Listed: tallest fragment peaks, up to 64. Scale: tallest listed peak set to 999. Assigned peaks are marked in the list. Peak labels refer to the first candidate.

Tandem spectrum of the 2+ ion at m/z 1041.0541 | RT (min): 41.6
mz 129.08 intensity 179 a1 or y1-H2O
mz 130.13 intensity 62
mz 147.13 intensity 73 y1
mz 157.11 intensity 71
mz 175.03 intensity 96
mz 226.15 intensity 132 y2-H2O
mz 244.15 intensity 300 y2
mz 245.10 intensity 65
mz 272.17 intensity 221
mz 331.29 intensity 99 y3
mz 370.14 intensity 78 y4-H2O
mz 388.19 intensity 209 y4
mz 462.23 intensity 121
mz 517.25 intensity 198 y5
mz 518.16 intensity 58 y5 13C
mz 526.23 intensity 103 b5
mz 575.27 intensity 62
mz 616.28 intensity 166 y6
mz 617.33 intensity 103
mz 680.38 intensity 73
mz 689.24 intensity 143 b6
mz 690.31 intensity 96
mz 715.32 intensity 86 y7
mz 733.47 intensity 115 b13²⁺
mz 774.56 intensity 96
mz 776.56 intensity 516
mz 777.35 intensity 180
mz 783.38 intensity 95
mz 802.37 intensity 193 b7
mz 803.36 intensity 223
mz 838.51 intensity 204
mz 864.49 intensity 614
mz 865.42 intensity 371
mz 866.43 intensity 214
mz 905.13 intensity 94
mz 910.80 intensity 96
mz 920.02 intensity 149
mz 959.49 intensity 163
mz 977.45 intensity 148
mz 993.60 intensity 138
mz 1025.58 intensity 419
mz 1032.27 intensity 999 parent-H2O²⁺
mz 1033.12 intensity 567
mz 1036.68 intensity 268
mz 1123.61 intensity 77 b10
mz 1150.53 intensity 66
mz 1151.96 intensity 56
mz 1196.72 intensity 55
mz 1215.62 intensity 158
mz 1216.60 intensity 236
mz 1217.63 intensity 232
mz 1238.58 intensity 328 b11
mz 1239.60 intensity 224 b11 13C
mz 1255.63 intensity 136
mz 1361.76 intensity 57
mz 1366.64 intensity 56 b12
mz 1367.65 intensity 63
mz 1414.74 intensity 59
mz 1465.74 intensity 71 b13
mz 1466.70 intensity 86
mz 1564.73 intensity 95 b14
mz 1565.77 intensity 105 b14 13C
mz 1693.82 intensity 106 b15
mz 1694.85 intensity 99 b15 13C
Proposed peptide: RNALAYLAYSDKVVEGSPK
Confidence: secure, 99%
Elemental formula: C93H149N25O29
Error: -0.8 ppm
Explained intensity: 39%
Bonds covered: 12 of 18
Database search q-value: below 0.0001
Neutral mass: 2080.094 Da
Residues whose order the peaks leave open: R1-A5, A8-S10

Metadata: Peptides were generated by digestion with trypsin. The instrument in this experiment was Orbitrap Fusion; ions were fragmented by HCD. Expect fragment mass errors of up to 0.5 m/z.